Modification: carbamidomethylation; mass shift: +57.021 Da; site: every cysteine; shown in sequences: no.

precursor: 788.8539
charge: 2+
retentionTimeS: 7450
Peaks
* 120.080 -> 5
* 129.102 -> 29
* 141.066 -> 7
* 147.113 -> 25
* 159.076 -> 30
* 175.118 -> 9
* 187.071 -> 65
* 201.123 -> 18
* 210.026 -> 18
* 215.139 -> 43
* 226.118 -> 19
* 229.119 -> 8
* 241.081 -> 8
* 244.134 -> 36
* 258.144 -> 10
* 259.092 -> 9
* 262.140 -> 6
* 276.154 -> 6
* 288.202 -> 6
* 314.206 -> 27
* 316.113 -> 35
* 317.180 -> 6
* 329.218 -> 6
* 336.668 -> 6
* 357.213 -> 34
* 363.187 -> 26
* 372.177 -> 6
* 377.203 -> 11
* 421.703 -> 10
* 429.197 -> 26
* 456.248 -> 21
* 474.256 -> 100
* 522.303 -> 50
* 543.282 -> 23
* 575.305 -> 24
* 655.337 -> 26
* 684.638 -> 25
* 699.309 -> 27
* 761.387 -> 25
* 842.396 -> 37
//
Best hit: GEELEEEWTPTEK
Posterior probability: 99%
Modifications: none | Elemental formula: C68H101N15O28 | Monoisotopic mass: 1575.6940 Da | Error: -0.5 ppm | Matched intensity: 47% | Cleavages seen: 9 of 12 | Source protein: Adipocyte enhancer-binding protein 1 (AEBP1, Q8IUX7) | Species: Homo sapiens | Order not shown by the fragments: G1-E2
Identified fragments: 474.256 (y4) | 187.071 (b2) | 316.113 (b3) | 159.076 (a2) | 129.102 (y1-H2O) | 429.197 (b4) | 761.387 (y6) | 147.113 (y1) | 575.305 (y5) | 456.248 (y4-H2O) | 377.203 (y3) | 258.144 (y2-H2O) | 259.092 (internal EE) | 241.081 (internal EE-H2O) | 372.177 (internal EEL) | 276.154 (y2)

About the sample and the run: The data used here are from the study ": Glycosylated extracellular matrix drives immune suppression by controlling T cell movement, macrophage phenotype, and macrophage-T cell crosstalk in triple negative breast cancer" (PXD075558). Sample species: Homo sapiens. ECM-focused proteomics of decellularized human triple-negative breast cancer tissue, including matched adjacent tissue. The protease used was trypsin. Acquisition instrument: Q Exactive.